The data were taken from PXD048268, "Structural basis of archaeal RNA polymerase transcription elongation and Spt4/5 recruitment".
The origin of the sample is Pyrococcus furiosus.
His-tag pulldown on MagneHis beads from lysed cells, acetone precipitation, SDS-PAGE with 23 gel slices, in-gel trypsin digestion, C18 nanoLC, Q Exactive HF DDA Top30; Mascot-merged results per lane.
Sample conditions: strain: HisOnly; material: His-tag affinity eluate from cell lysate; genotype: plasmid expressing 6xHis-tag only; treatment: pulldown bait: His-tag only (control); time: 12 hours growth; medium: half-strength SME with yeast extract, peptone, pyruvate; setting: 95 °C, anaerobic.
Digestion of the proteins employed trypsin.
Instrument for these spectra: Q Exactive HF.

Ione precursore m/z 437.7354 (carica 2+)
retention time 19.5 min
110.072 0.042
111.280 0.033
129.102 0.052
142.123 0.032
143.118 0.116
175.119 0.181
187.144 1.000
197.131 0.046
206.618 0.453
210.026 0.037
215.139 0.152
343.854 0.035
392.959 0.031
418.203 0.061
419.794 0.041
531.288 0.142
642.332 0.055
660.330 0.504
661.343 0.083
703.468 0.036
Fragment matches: a2 (187.144); y5 (660.330); y1 (175.119); b2 (215.139); y4 (531.288); y3 (418.203); b2-H2O (197.131)
Call: TIEINER (99%)
Modified residues: none
Molecular formula: C36H63N11O14
Mass error: +0.7 ppm
Explained intensity: 67%
From protein: Uncharacterized protein (PF0037, Q8U4P3)
Residues: 304-310
Species: Pyrococcus furiosus
Precursor neutral mass: 873.456 Da
Residues whose order the peaks leave open: T1-I2, N5-E6